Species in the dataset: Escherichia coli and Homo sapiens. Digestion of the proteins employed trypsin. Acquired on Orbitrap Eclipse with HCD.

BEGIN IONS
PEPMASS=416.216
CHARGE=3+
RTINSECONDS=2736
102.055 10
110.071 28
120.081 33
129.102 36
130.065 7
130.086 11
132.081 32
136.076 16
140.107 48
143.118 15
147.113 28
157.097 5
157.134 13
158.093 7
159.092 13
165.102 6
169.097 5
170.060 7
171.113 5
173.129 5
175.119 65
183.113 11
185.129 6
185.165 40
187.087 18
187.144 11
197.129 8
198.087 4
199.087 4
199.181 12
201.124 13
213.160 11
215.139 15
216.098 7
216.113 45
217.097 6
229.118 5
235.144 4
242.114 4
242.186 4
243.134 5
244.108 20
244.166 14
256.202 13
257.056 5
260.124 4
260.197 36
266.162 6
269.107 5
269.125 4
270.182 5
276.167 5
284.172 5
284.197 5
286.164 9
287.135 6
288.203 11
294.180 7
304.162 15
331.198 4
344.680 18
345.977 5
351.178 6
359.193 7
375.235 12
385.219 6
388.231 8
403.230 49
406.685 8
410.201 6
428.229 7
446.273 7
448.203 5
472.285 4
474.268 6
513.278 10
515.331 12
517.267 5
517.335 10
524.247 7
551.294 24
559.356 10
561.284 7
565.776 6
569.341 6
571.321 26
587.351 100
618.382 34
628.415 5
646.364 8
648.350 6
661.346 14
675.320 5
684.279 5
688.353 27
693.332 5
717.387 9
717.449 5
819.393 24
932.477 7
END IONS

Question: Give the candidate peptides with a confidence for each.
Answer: VNTLMHYNVR, 99%

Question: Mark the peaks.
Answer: immonium H 110.071; immonium Y 136.076; y1-NH3 158.093; y1 175.119; y5^2 344.680; y3 388.231; y6^2 410.201; y8^2 517.267; y4 551.294; y9-NH3^2 565.776; y5 688.353; y6 819.393; y7 932.477

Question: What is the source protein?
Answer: Plexin-B2 (PLXNB2, O15031, Homo sapiens), residues 1542 to 1551.